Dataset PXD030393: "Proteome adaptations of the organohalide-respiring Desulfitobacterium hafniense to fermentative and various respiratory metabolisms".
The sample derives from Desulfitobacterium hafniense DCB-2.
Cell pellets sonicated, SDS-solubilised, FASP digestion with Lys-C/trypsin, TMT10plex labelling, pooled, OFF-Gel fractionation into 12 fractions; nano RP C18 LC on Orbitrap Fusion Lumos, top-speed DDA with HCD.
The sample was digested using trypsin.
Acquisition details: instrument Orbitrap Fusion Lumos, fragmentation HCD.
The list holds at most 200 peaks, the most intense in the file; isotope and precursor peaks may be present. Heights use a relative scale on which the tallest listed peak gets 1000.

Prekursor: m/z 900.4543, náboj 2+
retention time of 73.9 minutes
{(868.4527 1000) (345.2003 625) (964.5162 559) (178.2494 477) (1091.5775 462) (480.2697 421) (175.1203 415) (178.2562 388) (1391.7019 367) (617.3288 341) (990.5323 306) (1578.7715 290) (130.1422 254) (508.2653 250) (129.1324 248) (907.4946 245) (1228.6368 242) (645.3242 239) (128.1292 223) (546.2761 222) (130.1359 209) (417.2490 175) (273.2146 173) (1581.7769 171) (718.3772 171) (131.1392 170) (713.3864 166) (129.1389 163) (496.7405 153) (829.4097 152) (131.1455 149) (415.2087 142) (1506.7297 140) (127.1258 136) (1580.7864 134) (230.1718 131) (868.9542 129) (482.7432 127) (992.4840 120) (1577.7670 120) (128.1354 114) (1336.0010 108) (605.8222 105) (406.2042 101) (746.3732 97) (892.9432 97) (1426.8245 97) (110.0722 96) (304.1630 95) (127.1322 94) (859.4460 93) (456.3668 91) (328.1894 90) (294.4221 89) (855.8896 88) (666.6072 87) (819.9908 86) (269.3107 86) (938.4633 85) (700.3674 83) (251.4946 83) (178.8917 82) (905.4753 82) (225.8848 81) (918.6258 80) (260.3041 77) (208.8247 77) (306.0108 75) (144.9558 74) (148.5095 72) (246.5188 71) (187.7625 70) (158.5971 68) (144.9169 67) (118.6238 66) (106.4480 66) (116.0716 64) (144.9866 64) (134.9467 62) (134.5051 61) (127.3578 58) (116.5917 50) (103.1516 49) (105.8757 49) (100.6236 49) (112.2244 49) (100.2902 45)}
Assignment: (tmt)-DYHTM(ox)YVVEIER (99%)
PTMs: a TMT 6/10/11-plex tag on the N-terminus and oxidation on M5
Chemical formula: C77[13C]4H123N18[15N]O25S
Protein match: Flavin reductase like domain-containing protein (Dhaf_2545, B8FV63)
Order not shown by the fragments: Y6-E9
Fragment matches: 110.0722: H immonium | 127.1258: tag reporter | 127.1322: tag reporter | 128.1292: tag reporter | 128.1354: tag reporter | 129.1324: tag reporter | 129.1389: tag reporter | 130.1359: tag reporter | 130.1422: tag reporter | 131.1392: tag reporter | 131.1455: tag reporter | 175.1203: y1 | 230.1718: cleaved tag | 304.1630: y2 | 328.1894: int. VVE | 345.2003: b1 | 417.2490: y3 | 480.2697: a2 | 508.2653: b2 | 617.3288: a3 | 645.3242: b3 | 718.3772: a4 | 746.3732: b4 | 829.4097: b5-CH4SO | 868.4527: precursor-CH4SO 2+ | 868.9542: precursor-CH4SO 2+ 13C | 907.4946: y7 | 990.5323: y8-CH4SO | 1091.5775: y9-CH4SO | 1228.6368: y10-CH4SO | 1391.7019: y11-CH4SO